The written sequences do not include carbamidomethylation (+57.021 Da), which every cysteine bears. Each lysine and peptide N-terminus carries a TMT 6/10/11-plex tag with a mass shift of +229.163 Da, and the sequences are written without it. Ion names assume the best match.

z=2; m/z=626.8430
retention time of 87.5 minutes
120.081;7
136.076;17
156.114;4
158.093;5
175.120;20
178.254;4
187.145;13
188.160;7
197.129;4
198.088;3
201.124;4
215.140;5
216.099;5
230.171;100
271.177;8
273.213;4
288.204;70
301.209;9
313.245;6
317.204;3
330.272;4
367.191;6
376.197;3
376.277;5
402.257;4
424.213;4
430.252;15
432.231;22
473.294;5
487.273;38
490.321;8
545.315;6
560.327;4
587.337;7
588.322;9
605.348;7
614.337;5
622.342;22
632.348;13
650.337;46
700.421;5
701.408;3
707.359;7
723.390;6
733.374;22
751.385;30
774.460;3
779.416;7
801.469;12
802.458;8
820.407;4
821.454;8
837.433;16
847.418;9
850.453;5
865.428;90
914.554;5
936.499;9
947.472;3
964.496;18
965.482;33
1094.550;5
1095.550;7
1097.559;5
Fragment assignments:
  175.12 y1 +R
  288.20 y2 +L
  821.45 y7
  317.20 b1 +S
  432.23 b2 +D
  545.32 b3 +L
  632.35 b4 +S
  779.42 b5 +F
  850.45 b6 +A
  965.48 b7 +D
  158.09 y1-17
  271.18 y2-17
  614.34 b4-18
  947.47 b7-18
  120.08 imm F
  230.17 cleaved tag
ID: SDLSFADLR
Reliability: very high, 99%
Formula: C52[13C]4H90N13[15N]O18
Calculated mass: 1251.6662 Da
Precursor mass error: +4.2 ppm
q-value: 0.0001
From protein: Porphobilinogen deaminase (hemC, B8G2M2)
Residues: 139-147
Taxon: Desulfitobacterium hafniense
Observed mass: 1251.671 Da
Residues whose order the peaks leave open: none

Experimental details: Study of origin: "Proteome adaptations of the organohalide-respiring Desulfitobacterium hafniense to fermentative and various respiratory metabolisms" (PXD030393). The specimen is from Desulfitobacterium hafniense DCB-2. Conditions of this sample: strain: DCB-2; material: cells; extract: OFF-Gel peptide fraction; fraction: 01. Protein cleavage by trypsin. Note that the data were acquired on Orbitrap Fusion Lumos with HCD fragmentation.